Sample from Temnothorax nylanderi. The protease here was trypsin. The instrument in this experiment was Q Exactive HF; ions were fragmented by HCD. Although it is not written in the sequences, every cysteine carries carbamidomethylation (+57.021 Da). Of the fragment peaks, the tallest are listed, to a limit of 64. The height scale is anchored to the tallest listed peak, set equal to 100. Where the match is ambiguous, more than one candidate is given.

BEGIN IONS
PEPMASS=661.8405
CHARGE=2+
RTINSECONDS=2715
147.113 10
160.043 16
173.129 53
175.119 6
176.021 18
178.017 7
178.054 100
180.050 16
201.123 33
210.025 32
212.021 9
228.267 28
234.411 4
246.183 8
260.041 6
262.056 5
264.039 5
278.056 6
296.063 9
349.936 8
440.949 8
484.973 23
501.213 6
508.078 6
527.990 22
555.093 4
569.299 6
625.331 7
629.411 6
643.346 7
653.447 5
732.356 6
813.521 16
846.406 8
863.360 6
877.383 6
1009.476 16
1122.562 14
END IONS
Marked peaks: y1 at 147.113, y2 at 246.183, y5 at 569.299, y6 at 732.356, y7 at 846.406, y8 at 1009.476, y9 at 1122.562, b2 at 201.123, a2 at 173.129
Proposed sequence: TVIYNYHADVK
Estimated confidence: very high
PTMs: none
Elemental formula: C61H91N15O18
Calculated mass: 1321.6667 Da
Mass error: -0.2 ppm
Explained intensity: 28%
Measured neutral mass: 1321.666 Da
Residues whose order the peaks leave open: T1-V2, H7-D9